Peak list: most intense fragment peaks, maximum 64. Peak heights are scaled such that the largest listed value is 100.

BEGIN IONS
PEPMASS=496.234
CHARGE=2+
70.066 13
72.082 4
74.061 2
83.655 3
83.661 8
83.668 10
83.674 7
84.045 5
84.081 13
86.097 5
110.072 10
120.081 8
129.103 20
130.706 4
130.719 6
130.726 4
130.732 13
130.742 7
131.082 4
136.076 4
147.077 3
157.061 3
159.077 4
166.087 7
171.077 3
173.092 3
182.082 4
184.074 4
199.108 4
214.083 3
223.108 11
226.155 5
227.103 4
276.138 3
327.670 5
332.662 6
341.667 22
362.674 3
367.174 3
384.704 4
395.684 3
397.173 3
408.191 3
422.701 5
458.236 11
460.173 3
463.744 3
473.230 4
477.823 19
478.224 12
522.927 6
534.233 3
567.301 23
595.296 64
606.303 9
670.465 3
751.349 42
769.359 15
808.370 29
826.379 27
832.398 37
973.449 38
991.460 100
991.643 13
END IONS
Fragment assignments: y1 +F at 166.087, y2 +G at 223.108, y4 +SS at 397.173, y5 +H at 534.233, b4 at 458.236, b5 +H at 595.296, b6(2+) +S at 341.667, b7 +S at 769.359, b8 +G at 826.379, b6-H2O(2+) at 332.662, b7-H2O at 751.349, b8-H2O at 808.370, a5 at 567.301, p at 991.460, imm(T) at 74.061, imm(E-H2O) at 84.045, imm(H) at 110.072, imm(F) at 120.081
Proposed peptide: REATHSSGF, near certain, 99%
Matched intensity: 53% | Cleavages seen: 5 of 8 | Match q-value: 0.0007 | Organism: Homo sapiens | Observed mass: 990.453 Da

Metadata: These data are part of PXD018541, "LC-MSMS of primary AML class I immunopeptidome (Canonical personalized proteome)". Biological source: Homo sapiens. Experimental condition: material: xenograft tumor from NSG mouse; clinical group: acute myeloid leukemia; extract: MHC class I peptides. These peptides were analyzed without prior protease digestion. What were the spectra measured on? Q Exactive HF.